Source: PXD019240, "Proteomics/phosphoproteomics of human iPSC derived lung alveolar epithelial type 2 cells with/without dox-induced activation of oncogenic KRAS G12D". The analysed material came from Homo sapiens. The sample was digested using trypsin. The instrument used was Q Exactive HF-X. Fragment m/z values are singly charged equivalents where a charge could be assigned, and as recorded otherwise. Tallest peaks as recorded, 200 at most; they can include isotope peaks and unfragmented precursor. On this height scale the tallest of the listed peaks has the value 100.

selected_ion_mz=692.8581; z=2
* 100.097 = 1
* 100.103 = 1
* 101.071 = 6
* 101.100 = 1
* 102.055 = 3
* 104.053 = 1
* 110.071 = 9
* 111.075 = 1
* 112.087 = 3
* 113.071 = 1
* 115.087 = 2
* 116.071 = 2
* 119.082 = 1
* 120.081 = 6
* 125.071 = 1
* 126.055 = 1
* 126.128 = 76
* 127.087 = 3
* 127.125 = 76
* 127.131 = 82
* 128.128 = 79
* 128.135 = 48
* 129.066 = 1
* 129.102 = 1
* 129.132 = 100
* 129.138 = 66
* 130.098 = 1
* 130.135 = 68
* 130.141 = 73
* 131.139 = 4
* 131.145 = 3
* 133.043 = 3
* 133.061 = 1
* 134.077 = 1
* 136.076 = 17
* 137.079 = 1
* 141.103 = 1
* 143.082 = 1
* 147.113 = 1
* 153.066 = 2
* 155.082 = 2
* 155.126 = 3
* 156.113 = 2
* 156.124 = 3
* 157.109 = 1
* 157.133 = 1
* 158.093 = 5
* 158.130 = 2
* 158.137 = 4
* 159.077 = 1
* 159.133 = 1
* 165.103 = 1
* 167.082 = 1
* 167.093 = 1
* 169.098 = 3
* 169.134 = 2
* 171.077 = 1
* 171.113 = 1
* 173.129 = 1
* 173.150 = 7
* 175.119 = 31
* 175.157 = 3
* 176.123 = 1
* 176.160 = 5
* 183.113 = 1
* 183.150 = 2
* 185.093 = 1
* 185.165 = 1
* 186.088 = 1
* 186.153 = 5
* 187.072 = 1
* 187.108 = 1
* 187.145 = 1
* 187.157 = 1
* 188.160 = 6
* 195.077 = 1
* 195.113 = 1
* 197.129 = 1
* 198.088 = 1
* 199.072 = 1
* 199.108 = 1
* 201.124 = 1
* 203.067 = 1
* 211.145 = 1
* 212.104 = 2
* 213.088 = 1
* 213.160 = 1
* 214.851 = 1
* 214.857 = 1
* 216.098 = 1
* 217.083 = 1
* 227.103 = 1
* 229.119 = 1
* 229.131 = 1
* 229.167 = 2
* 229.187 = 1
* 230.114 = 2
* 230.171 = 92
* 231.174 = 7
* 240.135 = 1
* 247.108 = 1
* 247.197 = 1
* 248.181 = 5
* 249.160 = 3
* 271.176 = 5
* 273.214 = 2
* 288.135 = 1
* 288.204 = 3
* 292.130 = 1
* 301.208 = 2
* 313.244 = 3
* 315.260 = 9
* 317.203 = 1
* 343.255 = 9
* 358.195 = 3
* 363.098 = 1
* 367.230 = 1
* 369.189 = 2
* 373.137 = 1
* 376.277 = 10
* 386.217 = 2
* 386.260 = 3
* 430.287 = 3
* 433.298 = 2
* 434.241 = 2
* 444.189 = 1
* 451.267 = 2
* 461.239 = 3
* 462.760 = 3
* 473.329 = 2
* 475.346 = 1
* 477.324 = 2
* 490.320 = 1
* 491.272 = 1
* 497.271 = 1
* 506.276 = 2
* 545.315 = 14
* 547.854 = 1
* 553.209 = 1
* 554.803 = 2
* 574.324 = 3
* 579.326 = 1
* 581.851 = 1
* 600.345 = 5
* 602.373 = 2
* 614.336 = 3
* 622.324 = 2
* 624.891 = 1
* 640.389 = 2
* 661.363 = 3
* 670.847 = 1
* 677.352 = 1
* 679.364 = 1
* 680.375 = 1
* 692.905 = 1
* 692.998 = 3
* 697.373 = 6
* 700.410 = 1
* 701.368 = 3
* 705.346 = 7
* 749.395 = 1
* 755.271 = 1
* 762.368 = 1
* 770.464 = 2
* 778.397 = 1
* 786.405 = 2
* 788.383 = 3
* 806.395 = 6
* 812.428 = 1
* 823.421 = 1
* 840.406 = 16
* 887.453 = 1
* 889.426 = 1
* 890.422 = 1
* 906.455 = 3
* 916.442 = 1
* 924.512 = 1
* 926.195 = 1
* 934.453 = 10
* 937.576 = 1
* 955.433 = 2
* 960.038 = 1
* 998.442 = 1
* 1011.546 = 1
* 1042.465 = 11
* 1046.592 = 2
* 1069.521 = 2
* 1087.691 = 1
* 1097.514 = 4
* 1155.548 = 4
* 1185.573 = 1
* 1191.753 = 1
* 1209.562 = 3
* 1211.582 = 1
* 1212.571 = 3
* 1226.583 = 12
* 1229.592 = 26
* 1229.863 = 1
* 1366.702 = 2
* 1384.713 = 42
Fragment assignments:
175.119,y1
288.204,y2
451.267,y3
579.326,y4
680.375,y5
840.406,y6
955.433,y7
1042.465,y8
343.255,b1
430.287,b2
545.315,b3
705.346,b4
806.395,b5
934.453,b6
1097.514,b7
157.109,y1-H2O
158.093,y1-NH3
271.176,y2-NH3
434.241,y3-NH3
788.383,b5-H2O
916.442,b6-H2O
315.260,a1
677.352,a4
778.397,a5
906.455,a6
1069.521,a7
1384.713,p
363.098,int(SDC(+57.02))
553.209,int(C(+57.02)TQY)
101.071,immonium Q
112.087,immonium R-NH3
133.043,immonium C(cam)
136.076,immonium Y
230.171,tag ion
126.128,tag reporter
127.125,tag reporter
127.131,tag reporter
128.128,tag reporter
128.135,tag reporter
129.132,tag reporter
129.138,tag reporter
130.135,tag reporter
130.141,tag reporter
131.139,tag reporter
131.145,tag reporter
137.079,immonium Y isotope
176.123,y1 isotope
231.174,tag ion isotope
ID: (+229.16)-ISDC(+57.02)TQYLR (confidence 99%)
Chemical formula: C56[13C]4H98N15[15N]O19S
Theoretical neutral mass: 1383.7019 Da
Precursor error: -0.2 ppm
Intensity explained: 77%
Species: Homo sapiens
Measured neutral mass: 1383.702 Da